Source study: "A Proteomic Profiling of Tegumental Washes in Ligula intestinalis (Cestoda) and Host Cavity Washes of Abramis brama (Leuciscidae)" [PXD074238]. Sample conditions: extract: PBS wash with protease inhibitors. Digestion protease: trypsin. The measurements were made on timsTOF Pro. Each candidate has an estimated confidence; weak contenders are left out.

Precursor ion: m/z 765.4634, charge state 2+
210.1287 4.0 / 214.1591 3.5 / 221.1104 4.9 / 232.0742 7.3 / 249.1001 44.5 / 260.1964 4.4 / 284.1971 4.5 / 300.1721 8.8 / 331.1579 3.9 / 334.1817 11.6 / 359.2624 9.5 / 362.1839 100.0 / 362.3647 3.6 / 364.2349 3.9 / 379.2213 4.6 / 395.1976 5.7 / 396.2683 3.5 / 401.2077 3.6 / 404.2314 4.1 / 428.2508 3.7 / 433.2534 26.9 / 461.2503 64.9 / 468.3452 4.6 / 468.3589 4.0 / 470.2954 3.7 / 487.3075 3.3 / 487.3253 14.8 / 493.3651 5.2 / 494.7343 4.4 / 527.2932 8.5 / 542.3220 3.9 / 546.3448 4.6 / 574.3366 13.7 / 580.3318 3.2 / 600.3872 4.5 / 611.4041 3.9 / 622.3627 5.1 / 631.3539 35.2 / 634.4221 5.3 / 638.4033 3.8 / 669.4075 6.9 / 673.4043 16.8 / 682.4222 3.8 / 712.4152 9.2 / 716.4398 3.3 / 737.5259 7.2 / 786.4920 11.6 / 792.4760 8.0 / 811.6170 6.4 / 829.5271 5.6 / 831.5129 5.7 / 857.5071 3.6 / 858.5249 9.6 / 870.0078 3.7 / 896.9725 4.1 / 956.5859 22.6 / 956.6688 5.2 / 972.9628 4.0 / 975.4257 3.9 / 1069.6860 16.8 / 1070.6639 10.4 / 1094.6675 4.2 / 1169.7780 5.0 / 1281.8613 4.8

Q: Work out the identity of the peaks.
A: y(2)+ +IK = 260.1964, y(3)+ +V = 359.2624, y(4)+ +Q = 487.3253, y(5)+ +W = 673.4043, y(6)+ +L = 786.4920, y(8)+ +GL = 956.5859, y(9)+ +L = 1069.6860, b(2)+ +[-17.0265]-QH = 249.1001, b(3)+ +L = 362.1839, b(4)+ +V = 461.2503, b(5)+ +L = 574.3366, b(6)+ +G = 631.3539, y(4)-NH3+ = 470.2954, b(2)-NH3+ = 232.0742, a(3)+ = 334.1817, a(4)+ = 433.2534, a(5)+ = 546.3448, internal LGL = 284.1971, internal LW = 300.1721

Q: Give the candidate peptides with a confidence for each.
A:
  [-17.0265]-QHLVLGLLWQVIK (secure, 99%)

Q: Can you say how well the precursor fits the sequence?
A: The deviation from the calculated m/z of 765.4638 is -0.5 ppm.

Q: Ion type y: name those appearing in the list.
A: y2, y3, y4, y5, y6, y8 and y9.